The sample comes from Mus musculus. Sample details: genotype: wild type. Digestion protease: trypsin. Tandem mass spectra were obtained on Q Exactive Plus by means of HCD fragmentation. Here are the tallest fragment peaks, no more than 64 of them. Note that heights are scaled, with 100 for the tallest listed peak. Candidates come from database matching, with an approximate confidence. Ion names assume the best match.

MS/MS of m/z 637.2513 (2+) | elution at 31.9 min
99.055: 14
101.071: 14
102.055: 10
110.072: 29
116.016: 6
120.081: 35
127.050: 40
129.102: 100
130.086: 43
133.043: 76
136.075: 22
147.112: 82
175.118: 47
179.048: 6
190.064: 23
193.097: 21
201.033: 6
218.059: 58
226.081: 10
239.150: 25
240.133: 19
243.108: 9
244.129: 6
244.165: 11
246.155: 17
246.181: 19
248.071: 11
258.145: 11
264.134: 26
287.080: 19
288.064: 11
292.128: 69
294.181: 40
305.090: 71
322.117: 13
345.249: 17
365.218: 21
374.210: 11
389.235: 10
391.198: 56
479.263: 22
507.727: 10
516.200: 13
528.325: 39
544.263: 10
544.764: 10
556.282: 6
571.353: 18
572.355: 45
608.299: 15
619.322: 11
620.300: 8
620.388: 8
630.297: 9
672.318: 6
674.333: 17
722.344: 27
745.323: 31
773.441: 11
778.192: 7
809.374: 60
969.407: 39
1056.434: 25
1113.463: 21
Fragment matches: 147.11 (y1+), 294.18 (y2+), 365.22 (y3+), 479.26 (y4+), 608.30 (y5+), 722.34 (y6+), 809.37 (y7+), 969.41 (y8+), 1056.43 (y9+), 1113.46 (y10+), 218.06 (b2+), 305.09 (b3+), 129.10 (y1-H2O+), 130.09 (y1-NH3+), 287.08 (b3-H2O+), 133.04 (a1+), 190.06 (a2+), 248.07 (int. SC[Carbamidomethyl]), 102.06 (imm E), 120.08 (imm F)
Potential peptides:
* C[Carbamidomethyl]GSC[Carbamidomethyl]SNENAFK | 0.99
Mods: carbamidomethylation on C1 and carbamidomethylation on C4
Elemental formula: C49H76N16O20S2
Calculated monoisotopic mass: 1272.4863 Da
Precursor error: +1.4 ppm
Bond coverage: 10 of 10
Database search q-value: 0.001
From protein: 4-aminobutyrate aminotransferase, mitochondrial (Abat, P61922)
Location: 163-173
Taxon: Mus musculus
Precursor neutral mass: 1272.488 Da
Residues the ladder does not order: none